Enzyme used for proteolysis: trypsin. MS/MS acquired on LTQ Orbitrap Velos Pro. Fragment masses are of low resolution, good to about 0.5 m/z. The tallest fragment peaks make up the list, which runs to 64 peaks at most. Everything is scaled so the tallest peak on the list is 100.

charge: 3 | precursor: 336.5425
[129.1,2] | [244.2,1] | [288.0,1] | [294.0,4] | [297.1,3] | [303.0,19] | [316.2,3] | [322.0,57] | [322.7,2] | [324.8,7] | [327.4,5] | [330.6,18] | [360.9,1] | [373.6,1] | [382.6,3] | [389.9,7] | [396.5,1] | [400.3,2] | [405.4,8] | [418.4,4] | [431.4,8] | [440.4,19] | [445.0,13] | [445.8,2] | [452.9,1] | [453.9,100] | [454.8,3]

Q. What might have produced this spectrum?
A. TPRPGVRPK
ID confidence: firm
Also possible: none

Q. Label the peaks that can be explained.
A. [(129.1, "y1-H2O"), (303.0, "y8³⁺"), (330.6, "precursor-H2O³⁺"), (405.4, "y7²⁺"), (431.4, "b8²⁺"), (453.9, "y8²⁺")]

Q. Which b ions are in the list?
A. b8.

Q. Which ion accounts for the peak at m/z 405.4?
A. m/z 405.4, ion y7²⁺, the last 7 residues (RPGVRPK), charge 2+.

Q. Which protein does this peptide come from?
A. Membrane protein insertase YidC (yidC, P9WIT5), residues 354 to 362.